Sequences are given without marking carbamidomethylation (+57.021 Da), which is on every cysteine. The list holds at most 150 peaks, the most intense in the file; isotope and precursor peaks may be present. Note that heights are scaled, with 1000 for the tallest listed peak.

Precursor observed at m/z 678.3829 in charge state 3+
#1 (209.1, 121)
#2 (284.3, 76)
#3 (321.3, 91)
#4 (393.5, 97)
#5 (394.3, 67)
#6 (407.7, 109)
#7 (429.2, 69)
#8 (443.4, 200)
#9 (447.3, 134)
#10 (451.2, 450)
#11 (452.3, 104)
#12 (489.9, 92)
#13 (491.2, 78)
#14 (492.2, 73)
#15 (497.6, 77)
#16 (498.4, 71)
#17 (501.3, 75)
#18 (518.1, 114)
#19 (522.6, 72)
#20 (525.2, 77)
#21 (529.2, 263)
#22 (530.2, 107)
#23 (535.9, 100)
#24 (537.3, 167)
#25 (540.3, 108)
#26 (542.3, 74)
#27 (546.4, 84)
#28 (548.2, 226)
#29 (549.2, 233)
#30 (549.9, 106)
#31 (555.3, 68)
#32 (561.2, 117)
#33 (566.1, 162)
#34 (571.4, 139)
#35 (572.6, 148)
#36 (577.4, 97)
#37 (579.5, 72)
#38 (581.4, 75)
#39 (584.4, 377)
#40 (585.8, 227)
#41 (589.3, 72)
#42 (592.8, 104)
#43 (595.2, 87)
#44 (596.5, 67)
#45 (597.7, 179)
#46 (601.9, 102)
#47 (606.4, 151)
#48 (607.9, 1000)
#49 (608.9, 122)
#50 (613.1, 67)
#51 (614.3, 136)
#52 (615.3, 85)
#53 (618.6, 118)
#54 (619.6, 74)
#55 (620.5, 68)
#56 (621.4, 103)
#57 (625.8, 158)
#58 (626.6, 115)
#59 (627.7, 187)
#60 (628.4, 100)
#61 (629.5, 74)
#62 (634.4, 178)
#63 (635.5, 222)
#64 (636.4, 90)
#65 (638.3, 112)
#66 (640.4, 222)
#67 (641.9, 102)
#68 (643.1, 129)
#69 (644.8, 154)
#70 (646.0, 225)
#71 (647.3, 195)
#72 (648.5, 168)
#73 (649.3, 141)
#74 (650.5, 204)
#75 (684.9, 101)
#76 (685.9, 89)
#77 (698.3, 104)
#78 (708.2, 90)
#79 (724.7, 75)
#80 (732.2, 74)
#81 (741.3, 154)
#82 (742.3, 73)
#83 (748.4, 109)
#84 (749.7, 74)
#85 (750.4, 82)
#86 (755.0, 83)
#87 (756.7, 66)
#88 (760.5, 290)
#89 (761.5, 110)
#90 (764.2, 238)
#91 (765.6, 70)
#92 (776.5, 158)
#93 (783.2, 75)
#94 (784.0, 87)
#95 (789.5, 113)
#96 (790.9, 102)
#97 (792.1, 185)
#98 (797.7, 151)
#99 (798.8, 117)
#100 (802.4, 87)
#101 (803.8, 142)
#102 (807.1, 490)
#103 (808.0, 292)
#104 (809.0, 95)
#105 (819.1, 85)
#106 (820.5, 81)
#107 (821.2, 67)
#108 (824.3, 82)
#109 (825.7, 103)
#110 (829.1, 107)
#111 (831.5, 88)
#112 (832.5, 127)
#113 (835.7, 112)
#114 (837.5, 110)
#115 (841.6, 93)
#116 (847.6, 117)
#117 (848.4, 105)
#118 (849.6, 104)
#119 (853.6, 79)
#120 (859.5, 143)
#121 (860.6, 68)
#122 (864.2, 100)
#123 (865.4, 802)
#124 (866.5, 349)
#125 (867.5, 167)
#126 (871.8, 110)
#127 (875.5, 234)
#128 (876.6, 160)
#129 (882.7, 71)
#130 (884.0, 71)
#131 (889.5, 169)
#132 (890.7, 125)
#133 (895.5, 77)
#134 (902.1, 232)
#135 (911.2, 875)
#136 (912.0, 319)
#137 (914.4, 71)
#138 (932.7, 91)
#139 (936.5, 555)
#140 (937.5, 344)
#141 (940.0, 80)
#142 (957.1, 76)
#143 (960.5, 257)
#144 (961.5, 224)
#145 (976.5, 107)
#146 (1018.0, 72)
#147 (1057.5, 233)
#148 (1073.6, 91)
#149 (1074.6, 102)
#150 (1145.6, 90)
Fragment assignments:
- 451.2: y3
- 452.3: y3+i
- 537.3: y9(2+)
- 549.2: b10(2+) or y4-NH3
- 584.4: y15(3+) or b11(2+)
- 607.9: y16(3+)
- 635.5: b12(2+)
- 647.3: y5-H2O
- 684.9: b13(2+)
- 792.1: b15(2+)
- 807.1: y14(2+)
- 865.4: y7
- 866.5: y7+i
- 875.5: y15(2+)
- 889.5: b8
- 911.2: y16(2+)
- 936.5: y8
- 937.5: y8+i
- 960.5: b9 or y17(2+)
- 1073.6: y9
Best hit: IVAHNQLLAHATVVDLYR, secure, 99%
Mods: none
Formula: C92H149N27O25
Error: +2.5 ppm
Backbone bonds with an ion: 10 of 17
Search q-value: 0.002
Measured neutral mass: 2032.127 Da
Termini: one end was not made by the enzyme
Order taken from the database: I1-V2, N5-L8, V14-D15, L16-R18

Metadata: Sampled organism(s): Arabidopsis thaliana. Digestion was done with trypsin. Setup: LTQ Orbitrap Velos, CID. Fragment m/z values are accurate only to about 0.5.